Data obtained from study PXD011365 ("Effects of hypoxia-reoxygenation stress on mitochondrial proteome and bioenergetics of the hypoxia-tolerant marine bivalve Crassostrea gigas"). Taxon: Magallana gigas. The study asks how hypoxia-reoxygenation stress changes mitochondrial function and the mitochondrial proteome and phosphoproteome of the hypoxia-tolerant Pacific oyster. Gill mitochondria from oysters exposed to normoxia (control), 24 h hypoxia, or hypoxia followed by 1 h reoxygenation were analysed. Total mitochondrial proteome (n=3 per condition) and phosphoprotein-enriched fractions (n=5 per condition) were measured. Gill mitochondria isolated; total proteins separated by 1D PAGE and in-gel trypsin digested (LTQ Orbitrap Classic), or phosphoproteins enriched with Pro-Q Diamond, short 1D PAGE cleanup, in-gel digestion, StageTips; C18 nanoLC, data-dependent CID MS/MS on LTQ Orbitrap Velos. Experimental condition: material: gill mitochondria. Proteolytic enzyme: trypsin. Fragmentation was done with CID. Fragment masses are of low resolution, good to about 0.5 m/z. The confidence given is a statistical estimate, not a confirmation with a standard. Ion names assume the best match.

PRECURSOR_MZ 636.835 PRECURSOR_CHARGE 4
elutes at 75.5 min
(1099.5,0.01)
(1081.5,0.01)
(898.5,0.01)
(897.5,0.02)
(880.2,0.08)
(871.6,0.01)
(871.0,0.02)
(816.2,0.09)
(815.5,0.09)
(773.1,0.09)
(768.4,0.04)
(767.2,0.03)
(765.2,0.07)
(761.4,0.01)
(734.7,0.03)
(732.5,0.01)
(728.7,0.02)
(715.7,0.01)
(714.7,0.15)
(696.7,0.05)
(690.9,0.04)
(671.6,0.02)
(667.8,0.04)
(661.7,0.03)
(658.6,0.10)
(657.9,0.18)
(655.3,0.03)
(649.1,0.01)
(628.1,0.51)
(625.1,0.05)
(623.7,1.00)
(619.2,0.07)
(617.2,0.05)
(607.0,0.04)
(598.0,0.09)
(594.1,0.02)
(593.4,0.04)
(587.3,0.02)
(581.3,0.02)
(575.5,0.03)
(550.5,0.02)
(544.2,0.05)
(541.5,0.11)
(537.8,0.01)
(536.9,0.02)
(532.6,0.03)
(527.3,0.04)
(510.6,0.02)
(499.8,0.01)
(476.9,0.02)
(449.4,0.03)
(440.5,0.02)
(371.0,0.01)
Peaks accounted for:
527.3 b5-H2O+
536.9 y9++
593.4 y10++
607.0 b11-H2O++
655.3 b6-H2O+
657.9 y11++
714.7 y12++
765.2 y13++
768.4 b7-H2O+
773.1 y20+++
815.5 y14++
880.2 y15++
897.5 b8-H2O+
898.5 b8-H2O+ iso1
Putative peptide: EVDNSKIETTLEILQVTAEHFK
Confidence: confident
PTMs: none
Share of listed intensity explained: 25%
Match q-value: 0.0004
Observed mass: 2543.311 Da
Order not shown by the fragments: E1-V2, D3-I7, L14-K22